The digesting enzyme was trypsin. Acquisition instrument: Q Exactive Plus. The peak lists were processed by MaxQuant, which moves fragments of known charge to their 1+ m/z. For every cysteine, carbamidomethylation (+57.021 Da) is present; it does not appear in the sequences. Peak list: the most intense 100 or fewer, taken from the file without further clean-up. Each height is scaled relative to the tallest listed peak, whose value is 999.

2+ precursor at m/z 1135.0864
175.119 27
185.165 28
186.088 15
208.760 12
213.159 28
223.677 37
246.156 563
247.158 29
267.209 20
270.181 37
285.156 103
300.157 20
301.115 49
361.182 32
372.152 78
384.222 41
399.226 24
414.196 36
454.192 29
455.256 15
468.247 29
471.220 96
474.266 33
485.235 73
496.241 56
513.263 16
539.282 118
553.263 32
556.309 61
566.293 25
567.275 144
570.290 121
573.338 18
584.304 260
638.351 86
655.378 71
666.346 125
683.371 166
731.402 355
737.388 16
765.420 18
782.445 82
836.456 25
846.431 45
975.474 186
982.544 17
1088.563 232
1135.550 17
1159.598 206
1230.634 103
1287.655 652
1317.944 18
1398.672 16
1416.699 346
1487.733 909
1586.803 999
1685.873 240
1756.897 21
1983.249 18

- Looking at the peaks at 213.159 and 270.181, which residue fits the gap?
  The step is 57.022; glycine (G) has residue mass 57.021 and matches it.

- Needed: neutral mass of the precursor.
  2268.158 Da, i.e. (m/z − 1.00728) × 2.

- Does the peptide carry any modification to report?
  No.

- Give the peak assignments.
  1586.80 = y16 | 1487.73 = y15 | 1287.66 = y13 | 246.16 = y2 | 731.40 = y7 | 1416.70 = y14 | 584.30 = b6 | 1685.87 = y17 | 1088.56 = y10 | 1159.60 = y11 | 975.47 = y9 | 683.37 = b7 | 567.28 = b6-NH3 | 666.35 = b7-NH3 | 1230.63 = y12 | 285.16 = internal NAV | 782.45 = b8 | 372.15 = internal GENA | 655.38 = a7 | 556.31 = y5-NH3 | 496.24 = b5-NH3 | 301.12 = internal GEN | 846.43 = y8 | 384.22 = internal NAVV | 270.18 = b3 | 414.20 = internal LGEN | 474.27 = y4 | 361.18 = y3 | 247.16 = y2+i | 185.17 = a2 | 213.16 = b2 | 175.12 = y1 | 836.46 = b9-NH3 | 566.29 = b6-H2O | 399.23 = b4 | 1756.90 = y18 | 300.16 = internal LGE | 573.34 = y5 | 765.42 = b8-NH3 | 513.26 = b5 | 1398.67 = y14-H2O | 186.09 = internal NA

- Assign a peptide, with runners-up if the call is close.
  VLGENAVVAEGAAIEDGTVLDAR
Chance of being right: 0.99

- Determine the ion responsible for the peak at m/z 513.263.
  The m/z 513.263 peak is b5, meaning the first 5 residues (VLGEN), charge 1+.

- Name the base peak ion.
  m/z 1586.803, ion y16, the last 16 residues (VAEGAAIEDGTVLDAR), charge 1+.

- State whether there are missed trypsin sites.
  No missed cleavages.